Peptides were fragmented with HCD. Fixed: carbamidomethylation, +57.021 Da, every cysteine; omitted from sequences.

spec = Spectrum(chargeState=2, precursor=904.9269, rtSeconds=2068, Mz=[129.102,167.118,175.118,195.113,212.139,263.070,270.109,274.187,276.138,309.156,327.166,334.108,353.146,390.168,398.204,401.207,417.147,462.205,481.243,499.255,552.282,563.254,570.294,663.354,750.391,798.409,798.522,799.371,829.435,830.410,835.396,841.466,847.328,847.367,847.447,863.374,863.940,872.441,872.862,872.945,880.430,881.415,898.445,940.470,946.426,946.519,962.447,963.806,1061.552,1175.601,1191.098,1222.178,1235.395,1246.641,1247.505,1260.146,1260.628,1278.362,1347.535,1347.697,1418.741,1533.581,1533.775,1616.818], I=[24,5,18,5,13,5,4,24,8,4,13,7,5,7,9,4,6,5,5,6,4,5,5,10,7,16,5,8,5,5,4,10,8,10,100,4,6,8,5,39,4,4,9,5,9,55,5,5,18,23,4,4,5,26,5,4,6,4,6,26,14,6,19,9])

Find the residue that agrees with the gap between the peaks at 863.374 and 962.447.
Difference 99.073, in line with valine (V) (residue mass 99.068).

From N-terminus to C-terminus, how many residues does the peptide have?
16 residues.

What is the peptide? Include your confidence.
KM[+15.9949]DATANDVPSPYEVR
Certainty: confident
Not ruled out: none

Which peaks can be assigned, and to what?
y1 at 175.118, y2 at 274.187, y5 at 663.354, y6 at 750.391, y7 at 847.447, y8 at 946.519, y9 at 1061.552, y10 at 1175.601, b2 at 276.138, b4 at 462.205, b5 at 563.254, b8 at 863.374, b9 at 962.447, y7-H2O at 829.435, y7-NH3 at 830.410, b3-CH4SO at 327.166, b4-CH4SO at 398.204, b5-CH4SO at 499.255, b6-CH4SO at 570.294, int(M[+15.9949]DA) at 334.108, int(PYE) at 390.168

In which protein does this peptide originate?
Protein disulfide-isomerase A3 (PDIA3, P30101), residues 433 to 448.

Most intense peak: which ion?
m/z: 847.447 | Ion: y7 | Description: the last 7 residues (PSPYEVR), charge 1+

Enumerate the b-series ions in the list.
b2, b4, b5, b8 and b9.

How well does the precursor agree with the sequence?
Using the theoretical m/z of 904.9278, one obtains an error of -1.0 ppm.